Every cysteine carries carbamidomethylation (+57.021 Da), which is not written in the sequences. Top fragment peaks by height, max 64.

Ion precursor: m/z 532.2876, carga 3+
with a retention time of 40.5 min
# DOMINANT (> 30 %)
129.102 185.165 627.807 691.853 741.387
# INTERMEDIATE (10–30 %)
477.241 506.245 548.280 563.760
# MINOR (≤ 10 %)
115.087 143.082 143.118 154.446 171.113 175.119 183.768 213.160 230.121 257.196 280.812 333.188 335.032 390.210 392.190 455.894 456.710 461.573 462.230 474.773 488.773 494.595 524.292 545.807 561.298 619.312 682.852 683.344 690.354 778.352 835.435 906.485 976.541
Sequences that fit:
1) IVKKDVEAAAASGSAR and a sodium ion in place of a proton (+21.982 Da), position not fixed by the fragments: strong, 90%
Ion assignments:
115.087 → AA-CO internal
143.082 → AA internal
175.119 → y1
185.165 → a2
213.160 → b2
230.121 → y5-H2O^2
257.196 → KK internal
333.188 → y3
390.210 → y4
456.710 → y10^2
461.573 → y14^3
477.241 → y5
488.773 → b9^2
494.595 → y15^3
506.245 → y11^2
524.292 → b10^2
548.280 → y6
563.760 → y12^2
619.312 → y7
627.807 → y13^2
682.852 → y14-H2O^2
683.344 → y14-NH3^2
690.354 → y8
691.853 → y14^2
741.387 → y15^2
976.541 → b9

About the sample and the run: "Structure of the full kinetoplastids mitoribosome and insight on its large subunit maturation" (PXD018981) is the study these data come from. Organisms in this study: Leishmania tarentolae and Trypanosoma cruzi cruzi. The proteins underwent trypsin digestion. The instrument was Q Exactive.